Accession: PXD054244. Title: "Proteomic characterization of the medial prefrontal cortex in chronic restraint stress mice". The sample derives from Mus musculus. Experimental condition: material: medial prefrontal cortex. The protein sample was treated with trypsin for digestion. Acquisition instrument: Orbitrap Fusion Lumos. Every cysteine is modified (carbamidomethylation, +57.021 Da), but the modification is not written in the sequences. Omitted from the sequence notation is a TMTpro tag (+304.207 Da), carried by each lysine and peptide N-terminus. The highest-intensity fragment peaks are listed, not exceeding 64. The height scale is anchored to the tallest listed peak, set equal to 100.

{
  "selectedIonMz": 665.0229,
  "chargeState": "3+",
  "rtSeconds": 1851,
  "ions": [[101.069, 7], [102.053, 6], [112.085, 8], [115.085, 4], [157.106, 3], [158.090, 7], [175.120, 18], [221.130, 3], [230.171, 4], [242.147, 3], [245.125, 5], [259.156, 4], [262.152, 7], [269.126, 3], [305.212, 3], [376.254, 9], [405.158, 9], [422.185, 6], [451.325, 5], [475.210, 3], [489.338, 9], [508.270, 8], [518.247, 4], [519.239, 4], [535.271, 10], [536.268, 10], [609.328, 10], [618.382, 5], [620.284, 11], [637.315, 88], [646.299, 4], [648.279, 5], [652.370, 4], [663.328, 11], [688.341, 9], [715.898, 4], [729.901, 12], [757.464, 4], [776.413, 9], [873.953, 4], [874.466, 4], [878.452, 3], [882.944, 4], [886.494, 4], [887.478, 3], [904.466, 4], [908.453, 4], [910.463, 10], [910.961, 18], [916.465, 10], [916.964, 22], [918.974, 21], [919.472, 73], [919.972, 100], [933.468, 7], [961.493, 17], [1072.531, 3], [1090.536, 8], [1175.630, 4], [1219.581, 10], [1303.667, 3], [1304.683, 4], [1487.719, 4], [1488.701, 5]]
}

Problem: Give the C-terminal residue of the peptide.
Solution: Residue: arginine (R).

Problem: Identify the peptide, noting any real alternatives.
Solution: AIEREEGQLQLCSR [0.99]

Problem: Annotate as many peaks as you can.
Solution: 175.120 = y1+; 262.152 = y2+; 422.185 = y3+; 535.271 = y4+; 663.328 = y5+; 776.413 = y6+; 904.466 = y7+; 961.493 = y8+; 1090.536 = y9+; 1219.581 = y10+; 688.341 = y11++; 376.254 = b1+; 489.338 = b2+; 618.382 = b3+; 609.328 = b8++; 729.901 = b10++; 245.125 = y2-NH3+; 405.158 = y3-NH3+; 518.247 = y4-NH3+; 646.299 = y5-NH3+; 1072.531 = y9-H2O+; 757.464 = b4-NH3+; 886.494 = b5-NH3+; 508.270 = b6-NH3++

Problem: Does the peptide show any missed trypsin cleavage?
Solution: 1 skipped, after R4.

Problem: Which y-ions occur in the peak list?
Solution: y1, y2, y3, y4, y5, y6, y7, y8, y9, y10 and y11.